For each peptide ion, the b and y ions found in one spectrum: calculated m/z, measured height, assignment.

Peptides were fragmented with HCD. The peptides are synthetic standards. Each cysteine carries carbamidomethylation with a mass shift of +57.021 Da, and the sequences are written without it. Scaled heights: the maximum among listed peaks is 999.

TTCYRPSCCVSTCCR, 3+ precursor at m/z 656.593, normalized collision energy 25
175.119 17 y1
203.103 156 b2
298.618 15 y4^2
335.150 14 y2
341.652 12 b5^2
342.134 17 y5^2
363.133 16 b3
495.180 34 y3
551.698 15 y8^2
593.726 67 b9^2
596.228 92 y4
643.260 50 b10^2
643.741 62 y10^2
682.298 49 b5
683.260 418 y5
686.776 13 b11^2
721.791 103 y11^2
782.328 77 y6
803.323 313 y12^2
883.338 999 y13^2
933.862 58 y14^2
942.359 41 y7
1026.413 25 b8
1186.444 27 b9
1286.474 14 y10

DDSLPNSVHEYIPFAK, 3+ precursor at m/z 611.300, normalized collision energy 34
147.113 733 y1
183.113 222 y3^2
218.150 402 y2
231.061 999 b2
318.093 723 b3
365.218 94 y3
431.177 41 b4
462.271 739 y4
502.764 124 y8^2
552.298 36 y9^2
575.355 47 y5
595.814 55 y10^2
652.835 101 y11^2
701.362 923 y12^2
738.419 56 y6
757.904 53 y13^2
801.420 48 y14^2
828.373 32 b8
843.394 21 b15^2
867.461 73 y7
1004.520 139 y8
1103.588 17 y9
1190.620 14 y10

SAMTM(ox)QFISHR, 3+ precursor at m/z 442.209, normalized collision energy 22
159.076 260 b2
175.119 57 y1
399.210 205 y3
467.732 151 y7^2
512.294 162 y4
518.256 417 y8^2
583.776 999 y9^2
619.294 142 y10^2
659.362 60 y5
666.259 28 b6
787.421 76 y6

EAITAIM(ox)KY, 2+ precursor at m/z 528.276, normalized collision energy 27
182.081 101 y1
201.087 559 b2
285.651 7 y4^2
310.176 326 y2
314.171 136 b3
321.170 15 y5^2
371.694 234 y6^2
415.219 54 b4
428.236 180 y7^2
437.739 2 b8^2
457.212 434 y3
463.754 8 y8^2
486.256 46 b5
570.296 529 y4
599.340 19 b6
641.333 632 y5
742.380 999 y6
746.375 14 b7
855.464 225 y7
874.470 8 b8
926.502 31 y8

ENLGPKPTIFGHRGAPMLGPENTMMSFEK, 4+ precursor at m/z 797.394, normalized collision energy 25
147.113 173 y1
244.093 93 b2
276.155 54 y2
423.224 74 y3
510.256 185 y4
511.251 54 b5
525.951 225 b15^3
558.302 113 b16^3
601.982 134 b17^3
607.265 459 y10^2
635.776 265 y11^2
639.677 70 b18^3
641.296 261 y5
658.684 135 b19^3
692.318 91 y12^2
697.325 48 y19^3
734.049 57 b21^3
772.064 46 b22^3
772.337 237 y6
788.423 677 b15^2
805.746 87 b23^3
837.446 97 b8
849.426 73 b24^3
873.384 247 y7
902.470 872 b17^2
959.012 799 b18^2
987.523 999 b19^2
1116.470 101 y9
1213.523 185 y10
1270.544 181 y11

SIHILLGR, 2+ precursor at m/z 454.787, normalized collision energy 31
175.119 61 y1
201.123 32 b2
232.140 63 y2
286.200 3 y5^2
338.182 367 b3
345.224 131 y3
354.729 999 y6^2
411.271 31 y7^2
451.266 65 b4
458.309 748 y4
564.350 17 b5
571.393 756 y5
677.434 4 b6
708.452 339 y6

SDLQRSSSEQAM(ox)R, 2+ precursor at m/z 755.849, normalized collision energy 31
175.119 105 y1
316.150 30 b3
521.250 69 y4
559.757 35 b10^2
595.276 22 b11^2
600.310 52 b5
654.820 999 y11^2
824.357 33 y7
911.389 55 y8
990.449 118 b9
1118.507 32 b10
1189.544 53 b11

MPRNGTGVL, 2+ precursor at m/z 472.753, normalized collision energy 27
132.102 378 y1
231.170 64 y2
329.160 6 b6^2
357.671 86 b7^2
385.202 31 b3
407.205 60 b8^2
446.261 9 y5
499.245 15 b4
556.266 20 b5
657.314 96 b6
714.335 999 b7
716.405 40 y7
813.404 669 b8

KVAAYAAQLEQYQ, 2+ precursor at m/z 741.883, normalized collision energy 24
147.076 669 y1
228.171 33 b2
299.208 75 b3
310.140 999 y2
338.195 4 b7^2
370.245 125 b4
402.224 19 b8^2
438.198 189 y3
458.766 41 b9^2
523.287 98 b10^2
533.308 205 b5
567.241 95 y4
587.317 219 b11^2
604.345 204 b6
668.848 221 b12^2
675.382 192 b7
680.325 117 y5
803.441 219 b8
808.384 86 y6
879.421 71 y7
916.525 213 b9
950.458 53 y8
1045.568 250 b10
1113.521 36 y9
1173.626 468 b11
1184.558 20 y10
1255.595 11 y11
1336.690 179 b12

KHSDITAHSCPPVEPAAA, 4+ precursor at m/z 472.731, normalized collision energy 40
161.092 340 y2
232.129 23 y3
266.161 76 b2
329.182 68 y4
379.842 182 b10^3
445.728 67 b8^2
468.220 62 b4
489.244 73 b9^2
569.259 999 b10^2
603.782 32 y12^2
617.785 398 b11^2
666.312 94 b12^2
715.846 187 b13^2
753.389 48 b7
780.367 99 b14^2
890.448 42 b8
977.480 41 b9
1137.511 109 b10